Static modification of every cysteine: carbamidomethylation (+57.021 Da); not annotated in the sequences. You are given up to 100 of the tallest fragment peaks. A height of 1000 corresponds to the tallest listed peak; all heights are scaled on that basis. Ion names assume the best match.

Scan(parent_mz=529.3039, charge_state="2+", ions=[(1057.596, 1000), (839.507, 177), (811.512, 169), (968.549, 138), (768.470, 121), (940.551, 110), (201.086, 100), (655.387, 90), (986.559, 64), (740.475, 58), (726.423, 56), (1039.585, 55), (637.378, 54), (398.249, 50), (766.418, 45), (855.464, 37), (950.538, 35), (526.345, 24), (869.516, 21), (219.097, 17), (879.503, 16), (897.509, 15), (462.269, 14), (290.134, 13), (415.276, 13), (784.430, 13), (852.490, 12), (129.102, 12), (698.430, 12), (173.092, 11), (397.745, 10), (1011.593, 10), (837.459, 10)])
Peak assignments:
219.097: y2 +EA
290.134: y3 +A
398.249: b3 +RLQ
526.345: b4 +K
655.387: b5 +E
768.470: b6 +L
839.507: b7 +A
968.549: b8 +E
201.086: y2-H2O
637.378: b5-H2O
950.538: b8-H2O
740.475: a6
811.512: a7
940.551: a8
1057.596: parent
Proposed peptide: RLQKELAEA
Reliability: 99%
Alternatives: none
Formula: C45H80N14O15
Precursor mass error: +0.5 ppm
Explained intensity: 83%
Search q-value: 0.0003
Source protein: Autophagy-related protein 16-1 (ATG16L1, Q676U5)
Protein positions: 219-227
Order taken from the database: R1-Q3

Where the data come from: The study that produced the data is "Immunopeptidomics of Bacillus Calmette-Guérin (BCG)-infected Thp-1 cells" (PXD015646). The sample: organism: Homo sapiens infected with Mycobacterium bovis BCG; strain: THP-1; material: macrophage-like cells (PMA-differentiated); treatment: infection with BCG-GFP; extract: HLA class I-bound peptides (W6/32 immunoprecipitation); fraction: pooled odd HPLC fractions. No enzymatic digestion preceded the measurement of these peptides. The instrument was Orbitrap Fusion Lumos.